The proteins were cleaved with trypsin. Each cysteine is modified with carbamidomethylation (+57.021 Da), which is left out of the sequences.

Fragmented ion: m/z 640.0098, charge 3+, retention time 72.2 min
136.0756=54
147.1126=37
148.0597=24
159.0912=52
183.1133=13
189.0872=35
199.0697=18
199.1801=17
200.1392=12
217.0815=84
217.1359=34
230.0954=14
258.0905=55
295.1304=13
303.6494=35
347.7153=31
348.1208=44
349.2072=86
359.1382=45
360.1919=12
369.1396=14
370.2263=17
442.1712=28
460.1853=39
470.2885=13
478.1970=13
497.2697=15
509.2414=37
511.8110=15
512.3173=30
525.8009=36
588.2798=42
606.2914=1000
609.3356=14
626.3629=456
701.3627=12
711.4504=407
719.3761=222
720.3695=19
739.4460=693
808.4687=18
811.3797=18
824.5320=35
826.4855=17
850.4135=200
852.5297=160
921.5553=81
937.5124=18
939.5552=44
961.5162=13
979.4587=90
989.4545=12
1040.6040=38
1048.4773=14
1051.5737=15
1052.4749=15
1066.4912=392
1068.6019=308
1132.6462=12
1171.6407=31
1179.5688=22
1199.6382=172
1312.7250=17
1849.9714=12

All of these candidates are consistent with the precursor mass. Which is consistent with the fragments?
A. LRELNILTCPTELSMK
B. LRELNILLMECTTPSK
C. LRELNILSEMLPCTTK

C; LRELNILSEMLPCTTK. b and y ions matched: 8 for A, 8 for B and 21 for C.

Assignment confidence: 0.99
Peak annotations: y1 at 147.1126, internal-SE-CO at 189.0872, internal-SE-H2O at 199.0697, internal-SE at 217.0815, internal-PC-CO at 230.0954, internal-PC at 258.0905, y5++ at 303.6494, internal-SEM at 348.1208, y3 at 349.2072, internal-PCT at 359.1382, y6++ at 360.1919, b6++ at 370.2263, internal-PCTT at 460.1853, b8++ at 470.2885, y4 at 509.2414, b4 at 512.3173, b9-H2O++ at 525.8009, y5-H2O at 588.2798, y5 at 606.2914, b5-NH3 at 609.3356, b5 at 626.3629, y6-H2O at 701.3627, a6 at 711.4504, y6 at 719.3761, b6 at 739.4460, a7 at 824.5320, y7 at 850.4135, b7 at 852.5297, b8-H2O at 921.5553, b8 at 939.5552, y8 at 979.4587, a9 at 1040.6040, y9-H2O at 1048.4773, b9-NH3 at 1051.5737, y9 at 1066.4912, b9 at 1068.6019, y10 at 1179.5688, b10 at 1199.6382, b11 at 1312.7250